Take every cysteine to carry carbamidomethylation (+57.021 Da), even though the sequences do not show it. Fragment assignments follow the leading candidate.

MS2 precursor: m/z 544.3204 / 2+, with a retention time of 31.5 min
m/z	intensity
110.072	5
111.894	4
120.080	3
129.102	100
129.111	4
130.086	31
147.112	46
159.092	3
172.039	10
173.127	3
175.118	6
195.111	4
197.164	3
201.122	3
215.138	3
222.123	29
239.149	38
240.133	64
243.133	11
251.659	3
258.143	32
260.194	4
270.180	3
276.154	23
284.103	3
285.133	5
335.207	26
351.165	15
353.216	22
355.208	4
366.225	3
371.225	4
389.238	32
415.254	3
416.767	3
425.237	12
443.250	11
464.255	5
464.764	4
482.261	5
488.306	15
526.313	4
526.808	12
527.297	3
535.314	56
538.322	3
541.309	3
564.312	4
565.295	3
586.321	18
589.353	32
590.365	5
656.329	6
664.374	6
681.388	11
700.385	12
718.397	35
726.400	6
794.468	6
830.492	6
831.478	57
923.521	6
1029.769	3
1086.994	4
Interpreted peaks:
ion	m/z
y1 +K	147.112
y2 +E	276.154
y3 +L	389.238
y4 +V	488.306
y5 +T	589.353
y6 +Q(deam)	718.397
y7 +L	831.478
y1-H2O	129.102
y1-NH3	130.086
y2-H2O	258.143
y3-H2O	371.225
y6-H2O	700.385
b2-H2O	239.149
b2-NH3	240.133
b3-NH3	353.216
b4-NH3	482.261
b6-H2O	681.388
b7-H2O	794.468
b8-H2O	923.521
parent-H2O 2+	535.314
internal TV-CO	173.127
internal TV	201.122
internal LQ(deam)-CO	215.138
internal LQ(deam)	243.133
internal LQ(deam)TV	443.250
Possible peptides:
- QKLQ(deam)TVLEK [confident]
Mods: deamidation on Q4
Elemental formula: C48H86N12O16
Monoisotopic mass: 1086.6285 Da
Mass error: -2.0 ppm
Matched intensity: 73%
Cleavages seen: 7 of 8
Protein: Alpha-parvin (PARVA, Q9NVD7)
Position in protein: 155-163
Organism: Homo sapiens
Residues the ladder does not order: Q1-K2

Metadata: Taxonomy: Homo sapiens. Digestion was done with trypsin. Precursors were fragmented using HCD.